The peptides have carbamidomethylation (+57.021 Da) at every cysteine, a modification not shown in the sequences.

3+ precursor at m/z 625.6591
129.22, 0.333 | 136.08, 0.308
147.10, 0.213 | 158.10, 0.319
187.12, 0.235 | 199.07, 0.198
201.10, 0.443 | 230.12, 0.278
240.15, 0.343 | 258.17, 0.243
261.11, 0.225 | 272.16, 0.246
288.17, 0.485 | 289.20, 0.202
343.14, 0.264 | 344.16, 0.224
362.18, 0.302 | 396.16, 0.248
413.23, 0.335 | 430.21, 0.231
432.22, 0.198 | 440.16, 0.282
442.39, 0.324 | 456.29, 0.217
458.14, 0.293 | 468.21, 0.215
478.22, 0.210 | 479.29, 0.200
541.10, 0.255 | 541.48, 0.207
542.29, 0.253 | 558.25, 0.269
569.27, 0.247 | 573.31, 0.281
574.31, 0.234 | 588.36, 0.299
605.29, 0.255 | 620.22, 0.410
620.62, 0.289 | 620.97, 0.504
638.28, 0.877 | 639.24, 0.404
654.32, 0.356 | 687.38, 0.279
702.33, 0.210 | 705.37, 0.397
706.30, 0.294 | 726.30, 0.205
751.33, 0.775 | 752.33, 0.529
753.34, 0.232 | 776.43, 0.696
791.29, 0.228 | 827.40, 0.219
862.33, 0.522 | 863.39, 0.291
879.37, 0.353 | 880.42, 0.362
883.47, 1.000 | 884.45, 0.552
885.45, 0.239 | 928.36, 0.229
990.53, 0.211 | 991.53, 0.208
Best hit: KQGVQLNDLQICTTEK 0.99
Modifications: only the fixed ones
Formula: C78H135N23O28S
Monoisotopic mass: 1873.9568 Da
Precursor error: -0.7 ppm
Order not shown by the fragments: K1-Q2, G3-V4, Q5-L6, N7-D8, T13-E15
Annotation: y1 +K 147.10, y4 +TTE 478.22, y5 +C 638.28, y6 +I 751.33, y7 +Q 879.37, y7(2+) 440.16, b2(2+) +KQ 129.22, b4 +GV 413.23, b6 +QL 654.32, b8 +ND 883.47, b8(2+) 442.39, b4-NH3 396.16, y5 13C 639.24, b8 13C 884.45

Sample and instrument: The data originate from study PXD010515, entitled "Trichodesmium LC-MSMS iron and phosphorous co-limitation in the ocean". This one is from Trichodesmium erythraeum IMS101. Sample details: strain: IMS101. The peptides result from digestion with trypsin. Spectrometer: Orbitrap Fusion. The fragment scans are low resolution (about ±0.5 m/z).